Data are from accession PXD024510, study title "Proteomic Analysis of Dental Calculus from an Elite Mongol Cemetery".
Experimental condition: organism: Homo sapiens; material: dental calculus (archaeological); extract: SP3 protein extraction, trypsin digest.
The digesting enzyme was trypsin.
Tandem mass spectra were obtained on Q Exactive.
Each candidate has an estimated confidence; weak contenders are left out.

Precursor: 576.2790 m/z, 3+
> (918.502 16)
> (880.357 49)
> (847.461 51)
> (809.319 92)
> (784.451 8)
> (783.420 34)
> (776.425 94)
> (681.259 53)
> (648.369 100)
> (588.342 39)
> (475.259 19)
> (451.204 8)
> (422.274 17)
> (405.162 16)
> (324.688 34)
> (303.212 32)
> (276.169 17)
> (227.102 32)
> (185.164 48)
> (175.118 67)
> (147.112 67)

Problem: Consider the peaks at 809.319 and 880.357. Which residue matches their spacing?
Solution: Subtraction gives 71.038, which matches the residue mass of alanine (A) (71.037).

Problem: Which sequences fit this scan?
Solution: RFM(ox)DDQAAGAPEFKK - high, 99%

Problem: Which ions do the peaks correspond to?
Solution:
648.369: y5
776.425: y7
809.319: b6
147.112: y1
681.259: b5
847.461: y8
880.357: b7
324.688: y5++
227.102: internal PE
276.169: internal FK
422.274: y3
405.162: b6++
918.502: y9
451.204: b3

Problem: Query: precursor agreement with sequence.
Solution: A theoretical m/z of 576.2788 puts the error at +0.4 ppm.

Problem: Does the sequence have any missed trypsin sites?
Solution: Yes; the enzyme missed 2, after R1 and K14.

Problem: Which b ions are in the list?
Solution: b3, b5, b6 and b7.